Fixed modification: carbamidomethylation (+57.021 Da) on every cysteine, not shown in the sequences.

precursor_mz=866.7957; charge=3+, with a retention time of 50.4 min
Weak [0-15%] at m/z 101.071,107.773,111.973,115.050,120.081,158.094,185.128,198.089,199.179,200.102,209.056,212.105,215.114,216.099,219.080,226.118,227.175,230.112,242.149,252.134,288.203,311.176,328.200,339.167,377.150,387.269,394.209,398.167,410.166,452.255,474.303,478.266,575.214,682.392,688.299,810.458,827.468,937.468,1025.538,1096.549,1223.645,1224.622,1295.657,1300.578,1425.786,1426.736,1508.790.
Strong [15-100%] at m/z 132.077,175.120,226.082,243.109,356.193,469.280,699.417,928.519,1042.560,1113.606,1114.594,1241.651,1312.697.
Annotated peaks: 243.109: b2; 699.417: y6; 356.193: b3; 1042.560: y9; 469.280: b4; 1113.606: y10; 175.120: y1; 226.082: b2-NH3; 928.519: y8; 1241.651: y11; 1312.697: y12; 1224.622: y11-NH3; 101.071: immonium Q; 827.468: y7; 288.203: y2; 474.303: y4; 226.118: QP internal; 1025.538: y9-NH3; 1295.657: y12-NH3; 339.167: b3-NH3; 682.392: y6-NH3; 387.269: y3; 219.080: AM(ox) internal; 1223.645: y11-H2O; 1425.786: y13; 200.102: AQ internal; 810.458: y7-NH3; 199.179: IL-CO internal; 242.149: QI internal; 215.114: a2; 227.175: IL internal; 377.150: GTAM(ox) internal; 216.099: QS internal; 452.255: b4-NH3; 198.089: QS-H2O internal; 185.128: LA internal; 158.094: y1-NH3; 230.112: TQ internal; 212.105: TQ-H2O internal; 328.200: a3
Possible identities:
* NQILIQSGTAM(ox)LAQANTQPQSVIR: confident
Chemical formula: C109H188N34O37S | Monoisotopic mass: 2597.3595 Da | Precursor mass error: +2.2 ppm | Intensity explained: 85% | Bonds covered: 15 of 23 | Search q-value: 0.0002 | Residues whose order the peaks leave open: N1-Q2, I5-M11, P19-Q20

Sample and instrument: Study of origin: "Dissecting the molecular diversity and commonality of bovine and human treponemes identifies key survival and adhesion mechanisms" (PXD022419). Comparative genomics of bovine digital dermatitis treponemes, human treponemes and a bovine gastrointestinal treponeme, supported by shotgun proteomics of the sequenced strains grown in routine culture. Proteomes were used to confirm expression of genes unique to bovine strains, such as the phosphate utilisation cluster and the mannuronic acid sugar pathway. Sample details: organism: Treponema pedis; material: cell pellet. Protease: trypsin. Acquired on Q Exactive.